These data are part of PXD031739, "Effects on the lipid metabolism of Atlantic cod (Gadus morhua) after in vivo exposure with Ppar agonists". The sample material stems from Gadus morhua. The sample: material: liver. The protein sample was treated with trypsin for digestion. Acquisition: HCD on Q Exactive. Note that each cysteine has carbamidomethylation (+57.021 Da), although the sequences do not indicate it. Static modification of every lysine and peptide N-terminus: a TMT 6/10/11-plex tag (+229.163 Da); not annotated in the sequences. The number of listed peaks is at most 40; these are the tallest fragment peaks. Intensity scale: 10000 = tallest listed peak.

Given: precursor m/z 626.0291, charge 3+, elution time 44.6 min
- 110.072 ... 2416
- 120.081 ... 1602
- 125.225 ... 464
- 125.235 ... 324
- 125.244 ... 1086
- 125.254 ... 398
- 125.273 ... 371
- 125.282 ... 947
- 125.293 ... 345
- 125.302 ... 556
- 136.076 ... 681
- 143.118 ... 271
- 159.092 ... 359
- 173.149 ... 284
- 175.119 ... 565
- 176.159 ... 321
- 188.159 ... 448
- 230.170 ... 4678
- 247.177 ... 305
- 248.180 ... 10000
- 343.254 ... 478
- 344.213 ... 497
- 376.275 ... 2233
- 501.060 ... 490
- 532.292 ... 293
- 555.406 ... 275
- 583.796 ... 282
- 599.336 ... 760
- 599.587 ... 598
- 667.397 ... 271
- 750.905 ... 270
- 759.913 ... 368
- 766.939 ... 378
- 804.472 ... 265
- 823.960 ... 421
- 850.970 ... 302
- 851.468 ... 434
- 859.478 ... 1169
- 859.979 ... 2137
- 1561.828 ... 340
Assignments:
376.275  y1 +K
766.939  y9(2+)
344.213  b1 +N
532.292  b3 +ST
750.905  b9(2+)
120.081  imm. F
230.170  whole tag
Peptide call: NSTFSETFKK (good)
Explained intensity: 26%; Bond coverage: 3 of 9; Stretches of unproven order: S2-T3, F4-K9